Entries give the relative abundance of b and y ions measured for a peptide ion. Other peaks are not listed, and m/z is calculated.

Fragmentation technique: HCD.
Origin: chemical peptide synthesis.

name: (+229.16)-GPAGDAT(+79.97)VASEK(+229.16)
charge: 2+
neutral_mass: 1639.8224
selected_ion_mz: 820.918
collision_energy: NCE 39
x: [287.192, 376.276, 384.244, 455.282, 505.318, 512.303, 592.350, 627.330, 663.387, 698.367, 762.456]
relInt: [46, 68, 9, 18, 17, 14, 43, 100, 43, 15, 27]
ion: ["b1", "y1", "b2", "b3", "y2", "b4", "y3", "b5", "y4", "b6", "y5"]

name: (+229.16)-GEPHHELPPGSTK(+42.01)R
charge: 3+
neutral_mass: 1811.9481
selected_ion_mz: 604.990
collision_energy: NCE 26
x: [175.119, 325.677, 344.193, 392.719, 394.206, 416.234, 449.261, 458.727, 515.269, 563.796, 582.312, 590.326, 650.346, 687.378, 699.368, 784.431, 897.515, 916.447, 1026.558, 1029.531, 1163.617]
relInt: [1, 1, 2, 31, 19, 20, 1, 74, 100, 9, 19, 2, 21, 12, 16, 64, 15, 1, 8, 6, 1]
ion: ["y1", "b4^2+", "y6^2+", "y7^2+", "b5^2+", "b2", "y8^2+", "b6^2+", "b7^2+", "b8^2+", "y10^2+", "y5", "b4", "y6", "y12^2+", "y7", "y8", "b6", "y9", "b7", "y10"]

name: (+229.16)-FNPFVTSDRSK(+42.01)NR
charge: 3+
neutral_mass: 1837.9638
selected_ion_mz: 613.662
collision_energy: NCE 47
x: [175.119, 289.162, 351.704, 377.239, 452.733, 459.267, 491.282, 546.299, 588.334, 674.852, 702.401, 731.873, 735.403, 834.471]
relInt: [18, 3, 9, 22, 1, 3, 100, 13, 6, 4, 1, 1, 9, 2]
ion: ["y1", "y2", "y5^2+", "b1", "y7^2+", "y3", "b2", "y4", "b3", "y11^2+", "y5", "y12^2+", "b4", "b5"]

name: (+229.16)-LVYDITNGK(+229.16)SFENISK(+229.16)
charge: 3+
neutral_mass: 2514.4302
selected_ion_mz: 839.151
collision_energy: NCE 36
x: [343.254, 376.276, 442.323, 463.308, 576.392, 605.386, 690.435, 705.922, 720.413, 731.937, 734.432, 775.453, 791.454, 819.477, 841.978, 848.987, 898.520, 913.509, 934.545, 956.033, 966.546, 970.530, 1027.072, 1037.565, 1048.588, 1053.578, 1070.588, 1087.099]
relInt: [100, 69, 56, 44, 12, 12, 22, 6, 69, 16, 12, 16, 12, 12, 16, 6, 28, 12, 9, 12, 9, 19, 6, 16, 6, 16, 3, 16]
ion: ["b1", "y1", "b2", "y2", "y3", "b3", "y4", "y8^2+", "b4", "b9^2+", "y9^2+", "b10^2+", "y10^2+", "y5", "y11^2+", "b11^2+", "y12^2+", "b12^2+", "b6", "y13^2+", "y6", "b13^2+", "b14^2+", "y14^2+", "b7", "y7", "b15^2+", "y15^2+"]

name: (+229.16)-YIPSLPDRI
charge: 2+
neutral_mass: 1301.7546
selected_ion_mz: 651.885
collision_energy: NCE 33
x: [132.102, 288.203, 393.234, 399.229, 455.771, 500.283, 506.318, 586.337, 603.370, 613.367, 690.402, 700.399, 797.452, 803.486, 910.536, 1015.566]
relInt: [1, 77, 79, 2, 2, 10, 97, 40, 2, 4, 15, 3, 100, 39, 23, 26]
ion: ["y1", "y2", "b1", "y7^2+", "y8^2+", "y4", "b2", "b8^2+", "b3", "y5", "b4", "y6", "y7", "b5", "y8", "b7"]

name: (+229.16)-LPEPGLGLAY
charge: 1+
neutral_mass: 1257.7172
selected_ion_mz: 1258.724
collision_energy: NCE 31
x: [253.118, 343.254, 423.224, 440.307, 536.308, 569.350, 593.329, 666.402, 690.382, 723.424, 819.425, 836.508, 893.529, 916.477, 1006.613, 1077.651]
relInt: [2, 64, 1, 6, 2, 76, 1, 3, 100, 15, 2, 22, 23, 38, 24, 18]
ion: ["y2", "b1", "y4", "b2", "y5", "b3", "y6", "b4", "y7", "b5", "y8", "b6", "b7", "y9", "b8", "b9"]

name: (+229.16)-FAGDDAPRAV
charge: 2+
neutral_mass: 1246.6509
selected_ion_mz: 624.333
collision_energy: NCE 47
x: [118.086, 189.123, 345.224, 377.239, 442.277, 448.276, 505.297, 513.314, 530.275, 620.324, 628.341, 735.351, 743.368, 800.390, 806.388, 871.427, 903.441]
relInt: [5, 5, 8, 42, 31, 17, 10, 100, 4, 34, 26, 96, 1, 2, 16, 6, 2]
ion: ["y1", "y2", "y3", "b1", "y4", "b2", "b3", "y5", "b8^2+", "b4", "y6", "b5", "y7", "y8", "b6", "y9", "b7"]

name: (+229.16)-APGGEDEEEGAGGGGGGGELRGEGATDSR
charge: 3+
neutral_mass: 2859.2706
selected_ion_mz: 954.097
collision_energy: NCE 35
x: [175.119, 262.151, 301.207, 531.270, 606.284, 641.346, 756.373, 792.348, 795.367, 859.396, 885.415, 923.917, 988.439, 1014.458, 1034.972, 1052.960, 1110.473, 1128.004, 1143.500, 1200.522, 1232.016, 1271.559, 1280.543, 1300.071, 1328.580, 1343.587]
relInt: [5, 100, 41, 8, 8, 5, 16, 8, 3, 16, 8, 8, 8, 8, 3, 22, 5, 8, 8, 3, 5, 8, 51, 68, 5, 5]
ion: ["y1", "y2", "b1", "y10^2+", "y6", "b5", "b6", "y8", "y18^2+", "y20^2+", "b7", "y21^2+", "y22^2+", "b8", "b21^2+", "y23^2+", "y24^2+", "b23^2+", "b9", "b10", "y27^2+", "b11", "y28^2+", "b27^2+", "b12", "b28^2+"]

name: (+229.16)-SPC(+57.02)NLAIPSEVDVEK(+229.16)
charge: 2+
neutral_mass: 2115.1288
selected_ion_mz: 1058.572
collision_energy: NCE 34
x: [317.202, 376.276, 505.318, 574.286, 604.387, 688.329, 719.414, 801.413, 818.482, 872.450, 900.474, 947.525, 985.534, 1034.557, 1131.609, 1244.694, 1298.661, 1315.731, 1397.730, 1428.815, 1512.757, 1542.858, 1799.941]
relInt: [30, 24, 15, 4, 32, 13, 11, 20, 8, 61, 3, 3, 64, 4, 100, 12, 2, 12, 2, 3, 5, 2, 2]
ion: ["b1", "y1", "y2", "b3", "y3", "b4", "y4", "b5", "y5", "b6", "y14^2+", "y6", "b7", "y7", "y8", "y9", "b10", "y10", "b11", "y11", "b12", "y12", "y14"]

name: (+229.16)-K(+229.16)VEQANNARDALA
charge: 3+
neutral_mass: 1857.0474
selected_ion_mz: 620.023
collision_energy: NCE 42
x: [203.139, 294.218, 343.752, 408.273, 472.302, 507.821, 545.304, 564.843, 587.428, 616.341, 621.864, 657.383, 686.497, 730.384, 792.947, 844.427, 915.464, 943.598, 1014.635, 1043.523, 1128.678, 1172.565, 1271.634]
relInt: [18, 77, 37, 100, 62, 39, 10, 56, 13, 12, 58, 25, 4, 11, 11, 19, 19, 4, 2, 19, 2, 15, 15]
ion: ["y2", "b1^2+", "b2^2+", "b3^2+", "b4^2+", "b5^2+", "y5", "b6^2+", "b1", "y6", "b7^2+", "b8^2+", "b2", "y7", "b10^2+", "y8", "y9", "b4", "b5", "y10", "b6", "y11", "y12"]

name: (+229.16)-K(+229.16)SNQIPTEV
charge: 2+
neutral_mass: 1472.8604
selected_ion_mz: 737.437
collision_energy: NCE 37
x: [247.129, 348.177, 445.229, 458.784, 515.326, 558.313, 563.853, 587.428, 614.377, 674.460, 678.898, 788.503, 916.562, 1029.646]
relInt: [3, 5, 20, 100, 53, 1, 3, 4, 7, 1, 6, 5, 24, 14]
ion: ["y2", "y3", "y4", "b4^2+", "b5^2+", "y5", "b6^2+", "b1", "b7^2+", "b2", "b8^2+", "b3", "b4", "b5"]

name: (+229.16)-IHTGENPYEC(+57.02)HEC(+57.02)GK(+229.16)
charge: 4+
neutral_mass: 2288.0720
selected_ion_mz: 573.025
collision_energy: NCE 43
x: [240.660, 291.184, 319.695, 343.254, 376.276, 384.216, 430.218, 433.297, 441.238, 480.313, 489.764, 510.234, 566.258, 574.755, 581.361, 593.328, 638.382, 656.287, 704.813, 722.370, 767.425, 859.429, 881.468, 1019.460, 1148.503]
relInt: [37, 17, 25, 95, 41, 15, 23, 67, 28, 65, 11, 15, 12, 7, 20, 100, 8, 25, 14, 71, 13, 26, 13, 13, 8]
ion: ["b2^2+", "b3^2+", "b4^2+", "b1", "y1", "b5^2+", "y5^2+", "y2", "b6^2+", "b2", "b7^2+", "y6^2+", "b12^3+", "y7^2+", "b3", "y3", "b4", "y8^2+", "y9^2+", "y4", "b5", "y5", "b6", "y6", "y7"]